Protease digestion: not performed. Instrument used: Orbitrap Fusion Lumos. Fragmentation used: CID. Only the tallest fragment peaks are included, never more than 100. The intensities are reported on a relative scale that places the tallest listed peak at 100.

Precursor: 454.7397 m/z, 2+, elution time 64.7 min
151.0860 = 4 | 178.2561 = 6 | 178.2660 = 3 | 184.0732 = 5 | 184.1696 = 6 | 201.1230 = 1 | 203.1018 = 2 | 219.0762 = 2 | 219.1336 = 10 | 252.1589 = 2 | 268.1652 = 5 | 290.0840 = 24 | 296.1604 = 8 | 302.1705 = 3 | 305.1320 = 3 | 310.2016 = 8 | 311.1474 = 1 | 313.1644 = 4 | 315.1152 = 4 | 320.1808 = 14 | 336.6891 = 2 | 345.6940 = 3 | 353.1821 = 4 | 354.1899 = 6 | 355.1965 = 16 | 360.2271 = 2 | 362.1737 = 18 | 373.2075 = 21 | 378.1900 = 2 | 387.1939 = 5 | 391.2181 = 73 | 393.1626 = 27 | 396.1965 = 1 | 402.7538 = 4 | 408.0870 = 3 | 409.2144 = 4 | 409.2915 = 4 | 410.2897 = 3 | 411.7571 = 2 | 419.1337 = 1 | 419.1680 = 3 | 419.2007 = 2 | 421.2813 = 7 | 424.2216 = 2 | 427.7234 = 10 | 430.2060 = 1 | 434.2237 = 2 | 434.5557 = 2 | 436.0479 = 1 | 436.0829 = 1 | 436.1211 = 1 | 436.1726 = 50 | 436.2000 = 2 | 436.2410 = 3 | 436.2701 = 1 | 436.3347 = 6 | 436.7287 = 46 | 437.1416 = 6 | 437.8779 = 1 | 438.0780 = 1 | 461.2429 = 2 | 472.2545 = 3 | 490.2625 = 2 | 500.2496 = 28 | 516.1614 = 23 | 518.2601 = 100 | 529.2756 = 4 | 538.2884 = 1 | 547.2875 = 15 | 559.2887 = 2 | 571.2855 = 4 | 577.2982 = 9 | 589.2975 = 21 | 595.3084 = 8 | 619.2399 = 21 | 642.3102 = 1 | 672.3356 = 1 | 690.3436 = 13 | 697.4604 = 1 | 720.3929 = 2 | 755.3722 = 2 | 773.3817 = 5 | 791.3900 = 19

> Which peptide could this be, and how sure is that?
EAIGFATTV (99%)

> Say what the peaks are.
219.1336  y2
320.1808  y3
391.2181  y4
538.2884  y5
595.3084  y6
518.2601  b5
589.2975  b6
690.3436  b7
791.3900  b8
201.1230  y2-H2O
302.1705  y3-H2O
373.2075  y4-H2O
577.2982  y6-H2O
296.1604  b3-H2O
353.1821  b4-H2O
500.2496  b5-H2O
571.2855  b6-H2O
672.3356  b7-H2O
773.3817  b8-H2O
490.2625  a5
203.1018  TT internal

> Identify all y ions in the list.
y2, y3, y4, y5 and y6.

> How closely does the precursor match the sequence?
Referenced to the computed m/z of 454.7398, the error is -0.3 ppm.